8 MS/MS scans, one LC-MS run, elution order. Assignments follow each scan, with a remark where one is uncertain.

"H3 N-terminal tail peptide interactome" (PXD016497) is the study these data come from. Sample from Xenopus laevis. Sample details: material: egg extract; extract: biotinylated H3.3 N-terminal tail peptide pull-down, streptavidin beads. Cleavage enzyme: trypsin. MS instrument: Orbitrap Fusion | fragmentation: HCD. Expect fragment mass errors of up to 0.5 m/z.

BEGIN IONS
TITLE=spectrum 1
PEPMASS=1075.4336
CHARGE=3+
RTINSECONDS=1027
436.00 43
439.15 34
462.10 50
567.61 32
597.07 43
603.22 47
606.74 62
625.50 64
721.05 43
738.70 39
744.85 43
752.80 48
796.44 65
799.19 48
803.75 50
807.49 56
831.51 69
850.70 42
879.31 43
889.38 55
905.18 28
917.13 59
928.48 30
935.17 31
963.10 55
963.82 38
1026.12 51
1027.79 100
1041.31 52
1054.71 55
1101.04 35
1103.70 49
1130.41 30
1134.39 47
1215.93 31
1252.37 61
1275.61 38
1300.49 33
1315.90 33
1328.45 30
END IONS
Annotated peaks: no assignments
What it could be: unknown

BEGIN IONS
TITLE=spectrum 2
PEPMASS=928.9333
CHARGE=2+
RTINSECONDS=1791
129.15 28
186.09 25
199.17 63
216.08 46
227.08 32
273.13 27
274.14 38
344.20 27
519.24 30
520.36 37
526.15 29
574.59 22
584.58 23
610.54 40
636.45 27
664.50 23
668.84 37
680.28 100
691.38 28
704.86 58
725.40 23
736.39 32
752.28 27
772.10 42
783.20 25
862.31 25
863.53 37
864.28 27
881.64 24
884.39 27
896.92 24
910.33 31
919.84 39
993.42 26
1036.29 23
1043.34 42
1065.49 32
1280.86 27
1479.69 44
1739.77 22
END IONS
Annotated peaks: no assignments
What it could be: not identified

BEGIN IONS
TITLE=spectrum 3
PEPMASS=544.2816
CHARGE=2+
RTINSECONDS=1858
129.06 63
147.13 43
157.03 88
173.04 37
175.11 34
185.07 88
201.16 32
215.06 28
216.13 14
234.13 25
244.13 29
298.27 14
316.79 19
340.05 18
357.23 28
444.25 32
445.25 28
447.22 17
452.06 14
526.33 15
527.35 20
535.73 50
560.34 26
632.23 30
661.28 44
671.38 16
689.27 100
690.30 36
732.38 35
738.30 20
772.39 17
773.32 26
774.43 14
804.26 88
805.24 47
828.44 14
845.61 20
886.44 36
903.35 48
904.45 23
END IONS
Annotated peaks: {"157.03": "a2", "175.11": "y1", "185.07": "b2", "316.79": "y6++", "632.23": "y6", "689.27": "y7", "690.30": "y7 13C", "804.26": "y8", "805.24": "y8 13C", "903.35": "y9", "904.45": "y9 13C"}
What it could be:
#1 ALVDGPCTGVR (confidence 95%)

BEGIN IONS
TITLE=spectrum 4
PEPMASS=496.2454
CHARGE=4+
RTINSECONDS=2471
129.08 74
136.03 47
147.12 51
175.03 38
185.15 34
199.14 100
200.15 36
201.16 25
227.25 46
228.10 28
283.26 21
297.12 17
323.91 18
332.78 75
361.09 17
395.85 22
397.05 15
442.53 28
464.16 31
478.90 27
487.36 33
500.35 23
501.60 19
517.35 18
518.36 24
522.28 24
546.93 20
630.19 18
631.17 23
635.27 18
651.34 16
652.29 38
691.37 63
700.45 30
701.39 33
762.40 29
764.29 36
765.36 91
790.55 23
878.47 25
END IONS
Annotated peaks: no assignments
What it could be: none found

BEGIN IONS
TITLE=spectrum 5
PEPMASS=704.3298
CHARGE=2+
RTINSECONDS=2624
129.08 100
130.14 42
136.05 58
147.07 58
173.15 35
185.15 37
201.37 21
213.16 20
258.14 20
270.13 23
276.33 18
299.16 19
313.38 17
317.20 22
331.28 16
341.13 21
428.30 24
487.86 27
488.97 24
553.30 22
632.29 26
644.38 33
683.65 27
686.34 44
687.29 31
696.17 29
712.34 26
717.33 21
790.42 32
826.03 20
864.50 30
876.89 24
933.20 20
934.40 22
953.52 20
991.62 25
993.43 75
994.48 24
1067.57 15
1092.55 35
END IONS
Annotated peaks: no assignments
What it could be: unassigned

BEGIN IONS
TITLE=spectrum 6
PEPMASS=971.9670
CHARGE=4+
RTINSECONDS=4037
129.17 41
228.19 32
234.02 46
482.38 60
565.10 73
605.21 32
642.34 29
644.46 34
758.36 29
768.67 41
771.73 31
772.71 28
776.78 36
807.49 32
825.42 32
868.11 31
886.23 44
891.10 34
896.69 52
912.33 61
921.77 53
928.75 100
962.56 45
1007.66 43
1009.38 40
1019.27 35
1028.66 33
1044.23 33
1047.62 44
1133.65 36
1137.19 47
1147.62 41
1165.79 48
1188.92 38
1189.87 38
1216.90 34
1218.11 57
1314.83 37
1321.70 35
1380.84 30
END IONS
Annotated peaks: no assignments
What it could be: not identified

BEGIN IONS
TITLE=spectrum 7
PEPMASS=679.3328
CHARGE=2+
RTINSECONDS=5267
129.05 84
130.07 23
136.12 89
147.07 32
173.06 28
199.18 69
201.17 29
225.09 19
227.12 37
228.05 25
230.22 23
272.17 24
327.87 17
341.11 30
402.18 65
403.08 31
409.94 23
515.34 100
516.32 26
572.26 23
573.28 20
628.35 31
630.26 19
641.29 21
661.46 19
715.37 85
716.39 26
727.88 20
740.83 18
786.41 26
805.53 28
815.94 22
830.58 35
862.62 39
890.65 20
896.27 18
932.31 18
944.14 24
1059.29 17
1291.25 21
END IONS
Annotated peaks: no assignments
What it could be: unknown

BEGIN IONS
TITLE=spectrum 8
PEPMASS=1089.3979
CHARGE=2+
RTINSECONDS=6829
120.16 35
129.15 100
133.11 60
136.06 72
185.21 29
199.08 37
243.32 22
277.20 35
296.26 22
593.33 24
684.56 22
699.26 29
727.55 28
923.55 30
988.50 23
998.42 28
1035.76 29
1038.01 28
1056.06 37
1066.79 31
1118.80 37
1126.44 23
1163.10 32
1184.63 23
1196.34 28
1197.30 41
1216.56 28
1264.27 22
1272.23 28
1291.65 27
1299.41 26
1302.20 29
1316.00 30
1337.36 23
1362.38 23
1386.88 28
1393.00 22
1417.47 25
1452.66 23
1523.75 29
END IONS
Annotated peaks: no assignments
What it could be: unknown